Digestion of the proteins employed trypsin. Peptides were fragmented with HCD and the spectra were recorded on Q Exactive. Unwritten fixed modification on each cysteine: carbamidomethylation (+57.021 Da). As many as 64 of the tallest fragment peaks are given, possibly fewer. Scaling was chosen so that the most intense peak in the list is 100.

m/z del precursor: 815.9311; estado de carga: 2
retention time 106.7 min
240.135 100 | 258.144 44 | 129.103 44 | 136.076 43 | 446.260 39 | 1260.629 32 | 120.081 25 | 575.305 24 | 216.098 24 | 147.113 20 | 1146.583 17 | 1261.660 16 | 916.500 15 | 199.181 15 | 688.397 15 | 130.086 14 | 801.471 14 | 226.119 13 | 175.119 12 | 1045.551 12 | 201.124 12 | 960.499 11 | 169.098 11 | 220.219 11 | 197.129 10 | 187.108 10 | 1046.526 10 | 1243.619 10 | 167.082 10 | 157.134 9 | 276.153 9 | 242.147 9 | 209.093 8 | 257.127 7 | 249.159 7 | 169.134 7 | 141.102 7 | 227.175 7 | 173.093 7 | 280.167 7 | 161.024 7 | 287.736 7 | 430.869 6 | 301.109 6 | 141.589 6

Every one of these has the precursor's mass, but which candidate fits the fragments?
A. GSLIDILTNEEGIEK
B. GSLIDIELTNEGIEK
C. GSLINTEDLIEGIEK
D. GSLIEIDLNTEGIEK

Answer: C, GSLINTEDLIEGIEK. b and y ions with a match: 6 for A, 6 for B, 11 for C and 6 for D.

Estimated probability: 99%
Labelled peaks: [(147.113, "y1+"), (276.153, "y2+"), (446.260, "y4+"), (575.305, "y5+"), (688.397, "y6+"), (801.471, "y7+"), (916.500, "y8+"), (1045.551, "y9+"), (1146.583, "y10+"), (1260.629, "y11+"), (258.144, "b3+"), (129.103, "y1-H2O+"), (130.086, "y1-NH3+"), (1243.619, "y11-NH3+"), (240.135, "b3-H2O+"), (199.181, "int. LI-CO"), (201.124, "int. SL"), (216.098, "int. NT"), (227.175, "int. LI")]